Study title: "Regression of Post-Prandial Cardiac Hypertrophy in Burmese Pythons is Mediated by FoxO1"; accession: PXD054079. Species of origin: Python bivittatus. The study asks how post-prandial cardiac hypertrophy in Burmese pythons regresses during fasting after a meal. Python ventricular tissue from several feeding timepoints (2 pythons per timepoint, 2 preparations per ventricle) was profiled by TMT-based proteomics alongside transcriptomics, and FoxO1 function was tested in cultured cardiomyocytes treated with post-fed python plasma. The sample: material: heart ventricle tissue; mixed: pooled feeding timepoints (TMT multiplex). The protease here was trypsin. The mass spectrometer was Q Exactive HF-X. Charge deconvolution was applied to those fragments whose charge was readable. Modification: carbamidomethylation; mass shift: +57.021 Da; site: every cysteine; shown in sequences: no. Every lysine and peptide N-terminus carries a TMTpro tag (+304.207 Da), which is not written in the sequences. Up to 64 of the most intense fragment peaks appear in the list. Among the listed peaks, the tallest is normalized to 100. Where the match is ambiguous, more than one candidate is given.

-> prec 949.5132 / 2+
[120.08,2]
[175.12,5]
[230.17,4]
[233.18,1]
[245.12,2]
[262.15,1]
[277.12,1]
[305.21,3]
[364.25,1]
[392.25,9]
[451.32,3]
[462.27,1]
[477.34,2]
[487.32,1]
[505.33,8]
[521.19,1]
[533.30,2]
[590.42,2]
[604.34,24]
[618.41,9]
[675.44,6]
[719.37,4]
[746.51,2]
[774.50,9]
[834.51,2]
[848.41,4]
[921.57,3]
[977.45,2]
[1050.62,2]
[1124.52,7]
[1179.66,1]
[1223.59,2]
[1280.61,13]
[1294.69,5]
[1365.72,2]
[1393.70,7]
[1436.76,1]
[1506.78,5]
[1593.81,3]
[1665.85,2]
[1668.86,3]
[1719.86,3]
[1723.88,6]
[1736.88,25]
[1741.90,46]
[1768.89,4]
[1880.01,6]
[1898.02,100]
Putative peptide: SLLGVFEEDAASISR
Confidence: 99%
Close rivals: none
Formula: C77[13C]7H137N19[15N]2O28; Monoisotopic mass: 1897.0117 Da; Explained intensity: 70%; Backbone bonds with an ion: 13 of 14; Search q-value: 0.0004; Species: Python bivittatus; Precursor neutral mass: 1897.012 Da
Fragment ions:
mz,ion
120.08,immonium F
175.12,y1+
245.12,y2-NH3+
262.15,y2+
277.12,int FE
305.21,cleaved tag
364.25,a1+
392.25,b1+
462.27,y4+
477.34,a2+
487.32,b2-H2O+
505.33,b2+
521.19,int FEED
533.30,y5+
590.42,a3+
604.34,y6+
618.41,b3+
675.44,b4+
719.37,y7+
746.51,a5+
774.50,b5+
848.41,y8+
921.57,b6+
977.45,y9+
1050.62,b7+
1124.52,y10+
1179.66,b8+
1223.59,y11+
1280.61,y12+
1294.69,b9+
1365.72,b10+
1393.70,y13+
1436.76,b11+
1506.78,y14+
1898.02,p+